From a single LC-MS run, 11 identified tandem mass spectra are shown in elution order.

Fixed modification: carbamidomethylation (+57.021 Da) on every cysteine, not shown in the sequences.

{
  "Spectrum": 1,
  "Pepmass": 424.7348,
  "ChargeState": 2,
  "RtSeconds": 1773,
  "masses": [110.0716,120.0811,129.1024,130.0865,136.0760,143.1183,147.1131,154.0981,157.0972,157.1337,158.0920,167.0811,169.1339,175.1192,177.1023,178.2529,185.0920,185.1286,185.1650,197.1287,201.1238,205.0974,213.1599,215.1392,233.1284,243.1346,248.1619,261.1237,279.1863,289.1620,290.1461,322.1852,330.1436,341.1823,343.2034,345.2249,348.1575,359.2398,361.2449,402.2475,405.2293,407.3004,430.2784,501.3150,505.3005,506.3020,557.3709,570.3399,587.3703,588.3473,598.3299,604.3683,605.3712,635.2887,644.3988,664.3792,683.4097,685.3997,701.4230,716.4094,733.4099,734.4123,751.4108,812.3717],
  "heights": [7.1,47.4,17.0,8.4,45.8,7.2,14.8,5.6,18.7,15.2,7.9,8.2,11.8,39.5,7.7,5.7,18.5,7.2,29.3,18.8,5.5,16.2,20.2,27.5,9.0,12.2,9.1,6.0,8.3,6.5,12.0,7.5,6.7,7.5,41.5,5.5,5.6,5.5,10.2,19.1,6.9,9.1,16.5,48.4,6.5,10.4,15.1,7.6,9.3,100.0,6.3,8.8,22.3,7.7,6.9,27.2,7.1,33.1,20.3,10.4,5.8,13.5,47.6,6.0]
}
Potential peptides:
- YPSAAALR [secure]
Mods: none; Mass error: -0.2 ppm; Matched intensity: 36%; Precursor neutral mass: 847.455 Da
Peak labels: 175.1192 -> y1, 359.2398 -> y3, 430.2784 -> y4, 501.3150 -> y5, 588.3473 -> y6, 685.3997 -> y7, 343.2034 -> y7++, 261.1237 -> b2, 348.1575 -> b3, 158.0920 -> y1-NH3, 570.3399 -> y6-H2O, 330.1436 -> b3-H2O, 233.1284 -> a2, 136.0760 -> imm Y

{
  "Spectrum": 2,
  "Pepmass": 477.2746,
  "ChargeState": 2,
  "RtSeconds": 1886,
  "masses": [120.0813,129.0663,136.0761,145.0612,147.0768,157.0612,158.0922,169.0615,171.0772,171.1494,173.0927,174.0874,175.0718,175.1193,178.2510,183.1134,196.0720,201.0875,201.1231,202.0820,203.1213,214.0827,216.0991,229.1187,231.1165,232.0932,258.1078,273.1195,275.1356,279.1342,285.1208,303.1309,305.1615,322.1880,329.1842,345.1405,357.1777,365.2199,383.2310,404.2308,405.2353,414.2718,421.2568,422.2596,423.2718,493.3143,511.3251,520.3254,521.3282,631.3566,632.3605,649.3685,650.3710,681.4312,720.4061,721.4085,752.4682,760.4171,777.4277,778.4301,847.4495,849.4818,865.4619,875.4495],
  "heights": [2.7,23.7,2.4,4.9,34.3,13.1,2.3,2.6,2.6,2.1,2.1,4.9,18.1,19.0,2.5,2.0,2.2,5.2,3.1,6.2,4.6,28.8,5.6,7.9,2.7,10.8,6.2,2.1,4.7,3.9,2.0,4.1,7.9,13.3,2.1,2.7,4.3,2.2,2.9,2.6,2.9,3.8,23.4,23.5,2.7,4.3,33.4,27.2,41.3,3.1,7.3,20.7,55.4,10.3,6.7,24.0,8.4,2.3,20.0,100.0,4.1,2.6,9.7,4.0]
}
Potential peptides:
- NSAGLPPGLK [probable]
Mods: none; Mass error: +0.5 ppm; Matched intensity: 10%; Organism: Moorella thermoacetica; Precursor neutral mass: 952.535 Da
Peak labels: 414.2718 -> y4, 511.3251 -> y5, 681.4312 -> y7, 752.4682 -> y8, 202.0820 -> b2, 273.1195 -> b3, 174.0874 -> a2
Probably mixed in: SSGAEVVFR [z=2] - 175.0718 -> b2, 175.1193 -> y1, 232.0932 -> b3, 303.1309 -> b4, 322.1880 -> y2, 421.2568 -> y3, 520.3254 -> y4, 649.3685 -> y5, 720.4061 -> y6, 777.4277 -> y7

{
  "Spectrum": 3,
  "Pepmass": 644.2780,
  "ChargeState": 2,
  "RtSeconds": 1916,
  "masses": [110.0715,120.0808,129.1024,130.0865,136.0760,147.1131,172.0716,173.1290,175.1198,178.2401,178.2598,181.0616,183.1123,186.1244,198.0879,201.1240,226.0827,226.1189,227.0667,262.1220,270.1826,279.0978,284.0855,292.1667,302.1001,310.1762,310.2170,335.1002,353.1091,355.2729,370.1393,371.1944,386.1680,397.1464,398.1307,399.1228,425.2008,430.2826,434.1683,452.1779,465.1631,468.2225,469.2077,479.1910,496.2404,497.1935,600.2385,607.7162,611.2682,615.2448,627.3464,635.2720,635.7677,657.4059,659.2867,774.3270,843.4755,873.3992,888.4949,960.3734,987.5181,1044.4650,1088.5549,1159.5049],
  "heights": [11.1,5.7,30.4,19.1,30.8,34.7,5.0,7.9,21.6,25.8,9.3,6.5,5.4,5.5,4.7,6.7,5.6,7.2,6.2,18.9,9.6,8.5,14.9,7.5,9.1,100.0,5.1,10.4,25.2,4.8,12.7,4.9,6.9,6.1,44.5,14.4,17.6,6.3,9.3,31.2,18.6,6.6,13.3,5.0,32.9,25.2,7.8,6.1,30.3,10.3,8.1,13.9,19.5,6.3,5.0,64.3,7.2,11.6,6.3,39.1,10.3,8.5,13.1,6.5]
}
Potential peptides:
- QDGNVYDADYK [secure]
Mods: none; Mass error: -0.0 ppm; Matched intensity: 59%; Precursor neutral mass: 1286.541 Da
Peak labels: 147.1131 -> y1, 310.1762 -> y2, 425.2008 -> y3, 496.2404 -> y4, 611.2682 -> y5, 774.3270 -> y6, 873.3992 -> y7, 1044.4650 -> y9, 129.1024 -> y1-H2O, 130.0865 -> y1-NH3, 292.1667 -> y2-H2O, 226.0827 -> b2-H2O, 227.0667 -> b2-NH3, 284.0855 -> b3-NH3, 397.1464 -> b4-H2O, 398.1307 -> b4-NH3, 960.3734 -> b9-H2O, 635.2720 -> precursor-H2O++, 635.7677 -> precursor-NH3++, 172.0716 -> int. GN, 279.0978 -> int. YD, 302.1001 -> int. DAD, 386.1680 -> int. DGNV, 465.1631 -> int. YDAD, 136.0760 -> imm Y

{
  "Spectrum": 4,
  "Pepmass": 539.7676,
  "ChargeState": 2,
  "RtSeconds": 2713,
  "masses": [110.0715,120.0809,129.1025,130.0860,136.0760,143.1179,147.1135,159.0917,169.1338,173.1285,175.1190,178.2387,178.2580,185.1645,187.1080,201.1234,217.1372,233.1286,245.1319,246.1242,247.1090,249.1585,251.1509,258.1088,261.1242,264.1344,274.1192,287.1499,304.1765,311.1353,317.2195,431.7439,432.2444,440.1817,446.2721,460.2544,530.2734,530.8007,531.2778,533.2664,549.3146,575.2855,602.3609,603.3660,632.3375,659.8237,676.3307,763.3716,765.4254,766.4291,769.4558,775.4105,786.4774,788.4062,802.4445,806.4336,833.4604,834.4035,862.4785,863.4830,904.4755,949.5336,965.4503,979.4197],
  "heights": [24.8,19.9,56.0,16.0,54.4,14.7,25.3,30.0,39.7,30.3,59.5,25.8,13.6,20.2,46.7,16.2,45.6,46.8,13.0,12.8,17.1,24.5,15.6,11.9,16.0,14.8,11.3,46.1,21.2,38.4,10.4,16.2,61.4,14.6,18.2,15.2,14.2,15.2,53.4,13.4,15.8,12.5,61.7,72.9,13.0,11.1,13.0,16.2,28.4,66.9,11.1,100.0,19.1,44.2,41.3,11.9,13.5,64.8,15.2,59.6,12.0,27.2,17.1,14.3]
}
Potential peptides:
- IMAGMDIAEK [probable]
Mods: none; Mass error: +0.7 ppm; Matched intensity: 14%; Precursor neutral mass: 1077.521 Da
Peak labels: 147.1135 -> y1, 763.3716 -> y7, 834.4035 -> y8, 965.4503 -> y9, 245.1319 -> b2, 129.1025 -> y1-H2O, 130.0860 -> y1-NH3, 217.1372 -> a2

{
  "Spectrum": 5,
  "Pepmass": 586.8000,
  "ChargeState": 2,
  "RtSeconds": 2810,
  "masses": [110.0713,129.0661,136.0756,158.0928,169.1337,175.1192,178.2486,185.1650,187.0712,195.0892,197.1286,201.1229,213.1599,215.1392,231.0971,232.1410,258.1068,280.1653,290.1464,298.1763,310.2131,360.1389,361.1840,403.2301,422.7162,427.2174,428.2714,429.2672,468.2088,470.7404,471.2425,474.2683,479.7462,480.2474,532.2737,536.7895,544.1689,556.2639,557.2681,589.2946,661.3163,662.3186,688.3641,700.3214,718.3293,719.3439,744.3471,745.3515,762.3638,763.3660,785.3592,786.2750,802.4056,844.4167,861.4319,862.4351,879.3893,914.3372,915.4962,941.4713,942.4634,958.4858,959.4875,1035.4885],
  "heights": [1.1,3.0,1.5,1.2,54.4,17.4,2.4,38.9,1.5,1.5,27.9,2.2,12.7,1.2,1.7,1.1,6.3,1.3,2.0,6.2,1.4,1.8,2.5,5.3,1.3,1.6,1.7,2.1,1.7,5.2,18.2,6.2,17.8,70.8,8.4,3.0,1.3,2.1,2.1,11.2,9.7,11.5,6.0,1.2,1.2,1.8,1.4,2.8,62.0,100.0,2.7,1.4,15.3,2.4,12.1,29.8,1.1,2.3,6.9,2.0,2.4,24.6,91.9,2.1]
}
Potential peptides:
- AGELNVDLGER [probable]
Mods: none; Mass error: +1.8 ppm; Matched intensity: 10%; Precursor neutral mass: 1171.585 Da
Peak labels: 175.1192 -> y1, 361.1840 -> y3, 474.2683 -> y4, 589.2946 -> y5, 688.3641 -> y6, 802.4056 -> y7, 915.4962 -> y8, 129.0661 -> b2, 258.1068 -> b3, 158.0928 -> y1-NH3, 468.2088 -> b5-NH3
Probably mixed in: VLPVTEEIDR [z=2] - 213.1599 -> b2, 290.1464 -> y2, 310.2131 -> b3, 403.2301 -> y3, 532.2737 -> y4, 661.3163 -> y5, 762.3638 -> y6, 861.4319 -> y7, 958.4858 -> y8

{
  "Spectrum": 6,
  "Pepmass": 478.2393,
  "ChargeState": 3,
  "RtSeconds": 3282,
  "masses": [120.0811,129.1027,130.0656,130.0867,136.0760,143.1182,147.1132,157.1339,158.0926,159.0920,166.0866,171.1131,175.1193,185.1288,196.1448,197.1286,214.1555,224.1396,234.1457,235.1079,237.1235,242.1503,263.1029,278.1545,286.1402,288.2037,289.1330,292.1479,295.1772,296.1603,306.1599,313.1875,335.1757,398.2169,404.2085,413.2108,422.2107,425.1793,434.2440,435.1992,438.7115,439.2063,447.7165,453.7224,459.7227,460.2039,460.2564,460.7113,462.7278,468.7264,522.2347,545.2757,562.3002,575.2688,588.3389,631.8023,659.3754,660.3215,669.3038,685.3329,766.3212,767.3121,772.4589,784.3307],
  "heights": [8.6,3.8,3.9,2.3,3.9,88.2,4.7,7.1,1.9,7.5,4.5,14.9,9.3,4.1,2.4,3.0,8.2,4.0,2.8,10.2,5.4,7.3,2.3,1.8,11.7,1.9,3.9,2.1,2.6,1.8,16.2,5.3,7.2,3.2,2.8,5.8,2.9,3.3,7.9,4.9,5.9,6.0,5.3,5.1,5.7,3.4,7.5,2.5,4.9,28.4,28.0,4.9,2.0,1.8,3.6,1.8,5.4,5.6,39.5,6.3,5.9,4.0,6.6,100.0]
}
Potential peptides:
- FLHTADWQVGMK [probable]
Mods: none; Mass error: -0.6 ppm; Matched intensity: 10%; Precursor neutral mass: 1431.696 Da
Peak labels: 147.1132 -> y1, 278.1545 -> y2, 335.1757 -> y3, 434.2440 -> y4, 562.3002 -> y5, 398.2169 -> b3, 685.3329 -> b6, 129.1027 -> y1-H2O, 130.0867 -> y1-NH3, 545.2757 -> y5-NH3, 120.0811 -> imm F, 159.0920 -> imm W

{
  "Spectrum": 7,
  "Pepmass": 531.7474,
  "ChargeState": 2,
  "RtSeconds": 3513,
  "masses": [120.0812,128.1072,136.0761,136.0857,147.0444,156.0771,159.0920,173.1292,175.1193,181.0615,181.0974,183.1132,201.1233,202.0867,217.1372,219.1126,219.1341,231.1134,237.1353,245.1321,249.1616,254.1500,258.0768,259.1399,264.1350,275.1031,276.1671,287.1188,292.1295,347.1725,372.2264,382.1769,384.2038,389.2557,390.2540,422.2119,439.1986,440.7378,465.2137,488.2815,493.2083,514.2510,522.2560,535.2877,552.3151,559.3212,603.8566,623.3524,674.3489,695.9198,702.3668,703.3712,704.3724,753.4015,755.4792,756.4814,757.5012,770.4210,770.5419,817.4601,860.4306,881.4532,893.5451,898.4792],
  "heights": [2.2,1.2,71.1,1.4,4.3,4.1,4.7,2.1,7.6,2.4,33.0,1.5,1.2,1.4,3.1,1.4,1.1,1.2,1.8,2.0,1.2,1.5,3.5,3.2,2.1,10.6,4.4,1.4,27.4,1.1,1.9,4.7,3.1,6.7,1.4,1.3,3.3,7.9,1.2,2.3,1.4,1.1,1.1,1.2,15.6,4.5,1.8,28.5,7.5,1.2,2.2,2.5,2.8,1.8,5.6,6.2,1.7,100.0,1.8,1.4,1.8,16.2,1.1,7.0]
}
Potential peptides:
- DSWDAVVDR [probable]
Mods: none; Mass error: +2.3 ppm; Matched intensity: 6%; Precursor neutral mass: 1061.480 Da
Peak labels: 175.1193 -> y1, 488.2815 -> y4, 559.3212 -> y5, 674.3489 -> y6, 860.4306 -> y7, 159.0920 -> imm W
Probably mixed in: YQFAYITR [z=2] - 276.1671 -> y2, 292.1295 -> b2, 439.1986 -> b3, 552.3151 -> y4, 623.3524 -> y5, 770.4210 -> y6, 898.4792 -> y7

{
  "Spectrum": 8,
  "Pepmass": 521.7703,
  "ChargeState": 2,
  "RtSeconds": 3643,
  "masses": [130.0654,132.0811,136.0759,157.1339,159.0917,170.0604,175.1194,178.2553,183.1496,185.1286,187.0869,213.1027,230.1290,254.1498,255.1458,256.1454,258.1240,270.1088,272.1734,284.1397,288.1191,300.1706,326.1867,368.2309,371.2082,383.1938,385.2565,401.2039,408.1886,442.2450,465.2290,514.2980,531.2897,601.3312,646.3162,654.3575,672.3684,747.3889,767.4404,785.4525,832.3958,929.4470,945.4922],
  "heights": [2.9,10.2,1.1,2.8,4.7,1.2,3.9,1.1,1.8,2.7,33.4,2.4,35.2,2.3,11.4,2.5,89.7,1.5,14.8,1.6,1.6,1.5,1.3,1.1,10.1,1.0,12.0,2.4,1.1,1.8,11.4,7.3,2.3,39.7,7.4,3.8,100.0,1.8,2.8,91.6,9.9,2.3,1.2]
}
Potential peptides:
- LPWDENIR [probable]
Mods: none; Mass error: +1.6 ppm; Matched intensity: 8%; Precursor neutral mass: 1041.526 Da
Peak labels: 175.1194 -> y1, 531.2897 -> y4, 646.3162 -> y5, 832.3958 -> y6, 929.4470 -> y7, 465.2290 -> y7++, 408.1886 -> y6-NH3++, 183.1496 -> a2, 159.0917 -> imm W
Probably mixed in: AWIASEIPR [z=2] - 258.1240 -> b2, 272.1734 -> y2, 371.2082 -> b3, 385.2565 -> y3, 442.2450 -> b4, 514.2980 -> y4, 601.3312 -> y5, 672.3684 -> y6, 785.4525 -> y7

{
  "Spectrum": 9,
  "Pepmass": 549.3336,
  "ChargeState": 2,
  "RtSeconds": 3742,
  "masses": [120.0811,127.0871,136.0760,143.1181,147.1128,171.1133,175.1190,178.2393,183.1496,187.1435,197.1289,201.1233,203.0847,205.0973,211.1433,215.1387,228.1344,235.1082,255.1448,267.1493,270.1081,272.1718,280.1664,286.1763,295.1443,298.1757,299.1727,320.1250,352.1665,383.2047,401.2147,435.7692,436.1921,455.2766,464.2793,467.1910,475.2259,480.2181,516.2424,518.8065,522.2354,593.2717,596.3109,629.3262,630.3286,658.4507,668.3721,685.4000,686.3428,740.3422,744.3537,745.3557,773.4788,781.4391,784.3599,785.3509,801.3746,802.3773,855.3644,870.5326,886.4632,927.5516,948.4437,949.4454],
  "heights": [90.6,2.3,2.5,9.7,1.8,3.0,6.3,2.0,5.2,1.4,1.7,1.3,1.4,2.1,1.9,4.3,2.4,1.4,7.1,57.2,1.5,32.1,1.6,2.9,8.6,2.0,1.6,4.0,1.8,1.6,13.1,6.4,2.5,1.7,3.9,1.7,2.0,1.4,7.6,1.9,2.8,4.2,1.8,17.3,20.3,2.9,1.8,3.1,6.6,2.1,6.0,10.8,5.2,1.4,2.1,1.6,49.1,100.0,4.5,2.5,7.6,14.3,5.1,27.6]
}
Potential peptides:
- AVGPDTALLLK [probable]
Mods: none; Mass error: +3.1 ppm; Matched intensity: 9%; Precursor neutral mass: 1096.653 Da
Peak labels: 147.1128 -> y1, 658.4507 -> y6, 773.4788 -> y7, 870.5326 -> y8, 435.7692 -> y8++, 927.5516 -> y9, 464.2793 -> y9++, 171.1133 -> b2, 228.1344 -> b3, 455.2766 -> y9-H2O++, 143.1181 -> a2
Probably mixed in: FFGDLDEPR [z=2] - 175.1190 -> y1, 272.1718 -> y2, 295.1443 -> b2, 352.1665 -> b3, 401.2147 -> y3, 467.1910 -> b4, 516.2424 -> y4, 629.3262 -> y5, 744.3537 -> y6, 801.3746 -> y7, 948.4437 -> y8

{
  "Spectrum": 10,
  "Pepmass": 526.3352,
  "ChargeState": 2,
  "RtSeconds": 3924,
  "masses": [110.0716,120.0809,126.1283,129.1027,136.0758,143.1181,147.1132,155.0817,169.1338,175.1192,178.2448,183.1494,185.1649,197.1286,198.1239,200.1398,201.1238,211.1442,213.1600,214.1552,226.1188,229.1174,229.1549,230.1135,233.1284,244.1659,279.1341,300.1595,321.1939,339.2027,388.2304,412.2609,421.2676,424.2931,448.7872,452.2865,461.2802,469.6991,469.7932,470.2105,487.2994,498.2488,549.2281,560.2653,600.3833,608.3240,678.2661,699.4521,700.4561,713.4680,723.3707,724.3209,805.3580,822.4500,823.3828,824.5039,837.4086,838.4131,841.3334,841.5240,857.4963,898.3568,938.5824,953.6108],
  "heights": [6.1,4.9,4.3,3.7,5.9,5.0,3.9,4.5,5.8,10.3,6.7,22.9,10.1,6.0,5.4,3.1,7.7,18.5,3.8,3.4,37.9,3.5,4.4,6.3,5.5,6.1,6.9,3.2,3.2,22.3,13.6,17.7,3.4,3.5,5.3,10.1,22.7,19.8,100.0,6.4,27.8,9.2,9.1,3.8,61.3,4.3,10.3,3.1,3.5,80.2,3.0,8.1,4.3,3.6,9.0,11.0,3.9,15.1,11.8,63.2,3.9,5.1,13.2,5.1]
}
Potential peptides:
- LPQILVNVR [secure]
Mods: none; Mass error: +0.8 ppm; Matched intensity: 67%; Precursor neutral mass: 1050.656 Da
Peak labels: 175.1192 -> y1, 388.2304 -> y3, 487.2994 -> y4, 600.3833 -> y5, 713.4680 -> y6, 841.5240 -> y7, 421.2676 -> y7++, 938.5824 -> y8, 469.7932 -> y8++, 211.1442 -> b2, 339.2027 -> b3, 452.2865 -> b4, 824.5039 -> y7-NH3, 461.2802 -> y8-NH3++, 321.1939 -> b3-H2O, 183.1494 -> a2, 424.2931 -> a4, 185.1649 -> int. LV-CO, 198.1239 -> int. PQ-CO, 213.1600 -> int. LV, 226.1188 -> int. PQ

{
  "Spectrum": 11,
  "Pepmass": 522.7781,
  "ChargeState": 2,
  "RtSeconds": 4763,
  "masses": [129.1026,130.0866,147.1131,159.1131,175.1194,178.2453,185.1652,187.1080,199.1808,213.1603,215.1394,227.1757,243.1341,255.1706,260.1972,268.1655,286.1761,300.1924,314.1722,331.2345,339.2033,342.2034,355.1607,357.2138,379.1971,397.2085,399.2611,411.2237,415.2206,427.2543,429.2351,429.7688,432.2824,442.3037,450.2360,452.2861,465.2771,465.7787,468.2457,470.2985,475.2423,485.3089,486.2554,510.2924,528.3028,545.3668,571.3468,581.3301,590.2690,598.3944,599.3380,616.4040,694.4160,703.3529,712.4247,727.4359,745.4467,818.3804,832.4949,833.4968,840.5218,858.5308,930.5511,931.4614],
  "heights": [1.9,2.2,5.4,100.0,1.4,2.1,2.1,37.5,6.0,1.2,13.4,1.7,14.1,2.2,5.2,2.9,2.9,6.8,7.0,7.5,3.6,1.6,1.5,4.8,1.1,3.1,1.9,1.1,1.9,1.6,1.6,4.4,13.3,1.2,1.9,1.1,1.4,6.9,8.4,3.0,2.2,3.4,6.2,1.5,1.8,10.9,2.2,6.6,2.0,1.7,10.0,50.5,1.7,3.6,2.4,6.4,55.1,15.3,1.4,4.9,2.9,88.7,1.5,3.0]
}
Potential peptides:
- LLDLDNWR [probable]
Mods: none; Mass error: +1.6 ppm; Matched intensity: 6%; Precursor neutral mass: 1043.542 Da
Peak labels: 175.1194 -> y1, 475.2423 -> y3, 590.2690 -> y4, 703.3529 -> y5, 818.3804 -> y6, 931.4614 -> y7, 227.1757 -> b2, 342.2034 -> b3, 199.1808 -> a2
Probably mixed in: SVLEALTAIK [z=2] - 147.1131 -> y1, 187.1080 -> b2, 260.1972 -> y2, 300.1924 -> b3, 331.2345 -> y3, 429.2351 -> b4, 432.2824 -> y4, 545.3668 -> y5, 616.4040 -> y6, 745.4467 -> y7, 858.5308 -> y8

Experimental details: Source organism: Moorella thermoacetica ATCC 39073. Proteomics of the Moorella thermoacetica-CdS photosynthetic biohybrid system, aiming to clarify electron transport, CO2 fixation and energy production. Sample details: strain: ATCC 39073. Digest: trypsin. Acquired on Orbitrap Fusion Lumos with HCD.